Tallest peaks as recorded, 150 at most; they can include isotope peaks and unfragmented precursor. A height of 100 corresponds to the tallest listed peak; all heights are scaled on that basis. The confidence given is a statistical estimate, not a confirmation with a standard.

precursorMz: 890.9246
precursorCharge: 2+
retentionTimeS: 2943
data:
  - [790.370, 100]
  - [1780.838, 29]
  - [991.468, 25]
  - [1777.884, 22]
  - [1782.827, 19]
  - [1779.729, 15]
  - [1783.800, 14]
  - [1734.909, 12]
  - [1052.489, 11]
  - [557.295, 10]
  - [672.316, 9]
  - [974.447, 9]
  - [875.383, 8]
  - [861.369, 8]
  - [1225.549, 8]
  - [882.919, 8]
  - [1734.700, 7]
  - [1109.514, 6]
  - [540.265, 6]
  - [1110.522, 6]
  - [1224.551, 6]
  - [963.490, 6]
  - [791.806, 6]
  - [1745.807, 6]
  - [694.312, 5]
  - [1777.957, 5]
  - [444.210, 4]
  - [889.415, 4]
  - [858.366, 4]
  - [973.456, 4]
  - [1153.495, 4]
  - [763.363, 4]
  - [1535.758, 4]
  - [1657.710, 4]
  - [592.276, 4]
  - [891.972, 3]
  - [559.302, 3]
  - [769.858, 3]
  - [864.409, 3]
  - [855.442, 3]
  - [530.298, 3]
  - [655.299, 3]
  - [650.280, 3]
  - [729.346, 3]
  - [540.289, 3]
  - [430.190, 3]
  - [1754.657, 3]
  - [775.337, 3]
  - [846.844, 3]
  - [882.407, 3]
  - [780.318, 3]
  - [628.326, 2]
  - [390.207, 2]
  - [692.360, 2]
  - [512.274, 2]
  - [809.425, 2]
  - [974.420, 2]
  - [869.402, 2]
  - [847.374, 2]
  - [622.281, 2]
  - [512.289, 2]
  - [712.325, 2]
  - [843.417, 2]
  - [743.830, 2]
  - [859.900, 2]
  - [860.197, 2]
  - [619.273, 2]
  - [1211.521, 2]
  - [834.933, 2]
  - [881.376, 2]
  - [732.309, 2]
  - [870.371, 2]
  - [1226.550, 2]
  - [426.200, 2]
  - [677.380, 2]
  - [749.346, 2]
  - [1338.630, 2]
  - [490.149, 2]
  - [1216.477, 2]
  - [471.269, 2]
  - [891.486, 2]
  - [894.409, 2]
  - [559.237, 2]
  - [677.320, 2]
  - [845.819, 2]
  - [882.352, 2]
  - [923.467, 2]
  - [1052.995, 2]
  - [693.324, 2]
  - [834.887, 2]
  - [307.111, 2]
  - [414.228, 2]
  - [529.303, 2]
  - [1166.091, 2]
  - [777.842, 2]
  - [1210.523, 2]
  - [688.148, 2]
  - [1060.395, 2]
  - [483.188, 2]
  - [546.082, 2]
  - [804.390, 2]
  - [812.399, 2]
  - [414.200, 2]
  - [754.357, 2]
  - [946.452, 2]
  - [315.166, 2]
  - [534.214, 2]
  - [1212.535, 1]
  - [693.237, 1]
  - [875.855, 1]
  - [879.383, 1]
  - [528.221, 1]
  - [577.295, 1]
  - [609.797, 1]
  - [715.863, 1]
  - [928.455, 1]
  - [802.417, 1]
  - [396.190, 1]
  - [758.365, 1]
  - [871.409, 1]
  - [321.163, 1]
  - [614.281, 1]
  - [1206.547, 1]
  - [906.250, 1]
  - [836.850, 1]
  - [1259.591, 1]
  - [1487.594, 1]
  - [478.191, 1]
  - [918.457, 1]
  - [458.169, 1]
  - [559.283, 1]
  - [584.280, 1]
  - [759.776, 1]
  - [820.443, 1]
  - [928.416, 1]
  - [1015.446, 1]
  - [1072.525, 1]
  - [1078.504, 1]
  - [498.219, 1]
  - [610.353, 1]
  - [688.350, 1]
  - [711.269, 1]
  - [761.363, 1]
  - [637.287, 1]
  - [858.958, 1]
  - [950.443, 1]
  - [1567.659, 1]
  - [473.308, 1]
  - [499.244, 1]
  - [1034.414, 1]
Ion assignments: 390.21 is y3 | 592.28 is y5 | 693.32 is y6 | 790.37 is y7 | 1052.49 is y9 | 1109.51 is y10 | 1224.55 is y11 | 769.86 is y14^2+ | 444.21 is b4 | 557.30 is b5 | 672.32 is b6 | 729.35 is b7 | 991.47 is b9 | 1206.55 is y11-H2O | 426.20 is b4-H2O | 540.27 is b5-NH3 | 655.30 is b6-NH3 | 712.33 is b7-NH3 | 875.38 is b8-NH3 | 973.46 is b9-H2O | 974.45 is b9-NH3 | 1259.59 is b12-NH3 | 882.41 is parent-NH3^2+ | 1780.84 is parent | 315.17 is SNL internal | 430.19 is SNLD internal | 1110.52 is y10 isotope | 1225.55 is y11 isotope | 1226.55 is y11 2nd isotope
Possible peptides:
- LESNLDGYVPTSDSQR, 99%
Chemical formula: C74H117N21O30 | Calculated monoisotopic mass: 1779.8275 Da | Mass error: +4.0 ppm | Cleavages seen: 9 of 15 | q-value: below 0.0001 | Protein match: Activity-regulated cytoskeleton-associated protein (ARC, Q7LC44) | Location: 71-86 | Species: Homo sapiens | Order not shown by the fragments: L1-E2, S3-N4, Y8-V9, S12-D13, S14-R16

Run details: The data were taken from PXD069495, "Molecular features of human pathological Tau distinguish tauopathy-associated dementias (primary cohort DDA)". The sample is from Homo sapiens. Experimental condition: material: cerebral cortex; clinical group: chronic traumatic encephalopathy; extract: sarkosyl-insoluble fraction. Cleavage enzyme: trypsin. What were the spectra measured on? timsTOF Pro.